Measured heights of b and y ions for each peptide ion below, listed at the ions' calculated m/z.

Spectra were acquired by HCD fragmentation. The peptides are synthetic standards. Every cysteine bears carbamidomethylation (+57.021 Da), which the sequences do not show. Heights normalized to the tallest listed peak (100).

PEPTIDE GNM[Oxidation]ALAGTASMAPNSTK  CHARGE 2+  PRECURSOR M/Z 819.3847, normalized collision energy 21
```
248.160: 3 <y2>
319.107: 14 <b3>
335.193: 3 <y3>
390.144: 24 <b4>
503.228: 41 <b5>
546.288: 57 <y5>
574.265: 43 <b6>
617.325: 27 <y6>
631.287: 11 <b7>
732.334: 8 <b8>
733.853: 11 <y15²⁺>
748.366: 14 <y7>
803.372: 14 <b9>
835.398: 38 <y8>
890.404: 5 <b10>
906.435: 30 <y9>
1007.483: 22 <y10>
1021.444: 8 <b11>
1064.504: 100 <y11>
1092.481: 22 <b12>
1135.541: 95 <y12>
1248.625: 24 <y13>
1319.662: 14 <y14>
```

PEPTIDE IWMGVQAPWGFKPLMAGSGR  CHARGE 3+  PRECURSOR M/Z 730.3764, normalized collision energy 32
```
175.119: 21 <y1>
300.171: 73 <b2>
376.194: 7 <y4>
447.231: 9 <y5>
458.755: 7 <y9²⁺>
488.233: 20 <b4>
578.271: 9 <y6>
653.840: 11 <y12²⁺>
702.366: 100 <y13²⁺>
737.885: 43 <y14²⁺>
788.408: 89 <y8>
801.914: 24 <y15²⁺>
879.959: 53 <y17²⁺>
916.503: 17 <y9>
945.479: 52 <y18²⁺>
979.494: 10 <b18²⁺>
1063.572: 11 <y10>
1120.593: 23 <y11>
1306.672: 14 <y12>
1403.725: 71 <y13>
1474.762: 13 <y14>
```

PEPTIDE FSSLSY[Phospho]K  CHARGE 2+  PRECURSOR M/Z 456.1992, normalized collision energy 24
```
147.113: 2 <y1>
235.108: 32 <b2>
322.140: 3 <b3>
339.149: 2 <y5²⁺>
382.665: 2 <y6²⁺>
390.142: 6 <y2>
477.174: 30 <y3>
590.259: 18 <y4>
677.291: 100 <y5>
764.323: 54 <y6>
```

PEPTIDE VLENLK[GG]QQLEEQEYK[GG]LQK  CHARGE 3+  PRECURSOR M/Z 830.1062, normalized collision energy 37
```
147.113: 38 <y1>
213.160: 100 <b2>
275.171: 34 <y2>
342.202: 16 <b3>
388.255: 54 <y3>
456.245: 14 <b4>
470.267: 40 <b7²⁺>
569.329: 26 <b5>
630.393: 73 <y4>
793.457: 65 <y5>
811.467: 16 <b6>
922.499: 48 <y6>
1050.558: 30 <y7>
1179.600: 34 <y8>
1308.643: 27 <y9>
1421.727: 21 <y10>
1549.786: 9 <y11>
```

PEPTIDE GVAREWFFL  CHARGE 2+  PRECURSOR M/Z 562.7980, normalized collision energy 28
```
132.102: 15 <y1>
157.097: 2 <b2>
279.170: 38 <y2>
350.182: 1 <b6²⁺>
384.235: 3 <b4>
423.716: 7 <b7²⁺>
426.239: 1 <y3>
497.251: 3 <b8²⁺>
513.278: 4 <b5>
699.357: 18 <b6>
846.426: 100 <b7>
897.462: 1 <y6>
968.499: 9 <y7>
993.494: 34 <b8>
```

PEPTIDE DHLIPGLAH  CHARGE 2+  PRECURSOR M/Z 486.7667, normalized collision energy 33
```
156.077: 79 <y1>
227.114: 25 <y2>
253.093: 100 <b2>
340.198: 5 <y3>
366.177: 82 <b3>
397.219: 5 <y4>
429.253: 6 <y8²⁺>
479.261: 17 <b4>
494.272: 57 <y5>
607.356: 12 <y6>
633.336: 2 <b6>
720.440: 4 <y7>
746.420: 1 <b7>
817.457: 2 <b8>
```

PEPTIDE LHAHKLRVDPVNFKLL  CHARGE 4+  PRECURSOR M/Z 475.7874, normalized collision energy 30
```
132.102: 13 <y1>
230.127: 2 <b4²⁺>
245.186: 8 <y2>
251.150: 33 <b2>
294.174: 3 <b5²⁺>
322.187: 11 <b3>
357.545: 100 <b9³⁺>
373.281: 18 <y3>
389.896: 55 <b10³⁺>
422.919: 3 <b11³⁺>
428.767: 2 <b7²⁺>
460.933: 2 <b12³⁺>
478.301: 1 <b8²⁺>
520.349: 9 <y4>
535.815: 66 <b9²⁺>
552.655: 3 <b14³⁺>
584.341: 74 <b10²⁺>
587.341: 1 <b5>
590.349: 2 <b15³⁺>
596.353: 2 <y15³⁺>
600.859: 11 <y10²⁺>
633.875: 14 <b11²⁺>
634.392: 40 <y5>
657.401: 5 <y11²⁺>
690.897: 12 <b12²⁺>
700.425: 3 <b6>
764.431: 4 <b13²⁺>
830.513: 4 <y7>
945.540: 1 <y8>
```

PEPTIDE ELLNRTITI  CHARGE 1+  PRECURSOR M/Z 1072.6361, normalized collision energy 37
```
233.150: 17 <y2>
243.134: 100 <b2>
356.218: 18 <b3>
470.261: 10 <b4>
603.382: 10 <y5>
626.362: 57 <b5>
717.425: 13 <y6>
727.410: 22 <b6>
830.509: 24 <y7>
840.494: 14 <b7>
941.541: 39 <b8>
943.594: 42 <y8>
```

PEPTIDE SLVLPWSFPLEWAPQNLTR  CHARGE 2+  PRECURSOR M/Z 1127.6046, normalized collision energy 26
```
175.119: 6 <y1>
201.123: 57 <b2>
276.167: 5 <y2>
300.192: 100 <b3>
389.251: 1 <y3>
413.276: 11 <b4>
503.294: 3 <y4>
510.329: 4 <b5>
614.328: 2 <y10²⁺>
696.408: 3 <b6>
728.405: 53 <y6>
783.440: 5 <b7>
799.442: 31 <y7>
921.470: 16 <y15²⁺>
930.508: 7 <b8>
978.012: 4 <y16²⁺>
985.521: 24 <y8>
1114.564: 14 <y9>
1227.648: 5 <y10>
1324.701: 86 <y11>
1455.767: 3 <b12>
1471.769: 18 <y12>
1558.801: 14 <y13>
1744.881: 2 <y14>
```

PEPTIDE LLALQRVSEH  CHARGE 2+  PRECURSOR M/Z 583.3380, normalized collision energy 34
```
156.077: 83 <y1>
227.175: 50 <b2>
285.119: 6 <y2>
298.213: 26 <b3>
372.151: 10 <y3>
378.193: 2 <y6²⁺>
434.735: 12 <y7²⁺>
470.254: 45 <y8²⁺>
471.220: 4 <y4>
526.796: 39 <y9²⁺>
627.321: 10 <y5>
695.456: 7 <b6>
755.379: 28 <y6>
794.525: 5 <b7>
868.464: 31 <y7>
881.557: 8 <b8>
939.501: 100 <y8>
1010.599: 39 <b9>
1052.585: 13 <y9>
```

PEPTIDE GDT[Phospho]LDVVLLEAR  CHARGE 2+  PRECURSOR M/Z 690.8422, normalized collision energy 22
```
175.119: 7 <y1>
246.156: 20 <y2>
354.070: 20 <b3>
375.199: 37 <y3>
467.154: 10 <b4>
488.283: 47 <y4>
582.181: 35 <b5>
601.367: 76 <y5>
662.331: 13 <y11²⁺>
681.249: 13 <b6>
700.435: 100 <y6>
780.318: 14 <b7>
799.504: 54 <y7>
914.531: 88 <y8>
1006.486: 7 <b9>
1027.615: 15 <y9>
1135.528: 6 <b10>
```

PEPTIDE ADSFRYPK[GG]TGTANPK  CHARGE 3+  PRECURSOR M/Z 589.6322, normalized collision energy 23
```
187.071: 23 <b2>
244.166: 4 <y2>
274.103: 5 <b3>
344.685: 2 <y7²⁺>
358.208: 1 <y3>
419.198: 2 <b7²⁺>
429.246: 3 <y4>
514.280: 30 <y9²⁺>
530.293: 5 <y5>
540.267: 28 <b8²⁺>
577.273: 9 <b5>
587.315: 33 <y6>
590.791: 16 <b9²⁺>
595.812: 12 <y10²⁺>
619.302: 2 <b10²⁺>
673.862: 18 <y11²⁺>
688.362: 37 <y7>
705.344: 2 <b12²⁺>
740.336: 23 <b6>
747.397: 22 <y12²⁺>
762.365: 3 <b13²⁺>
790.913: 100 <y13²⁺>
837.389: 1 <b7>
848.426: 20 <y14²⁺>
930.500: 4 <y8>
1027.553: 2 <y9>
```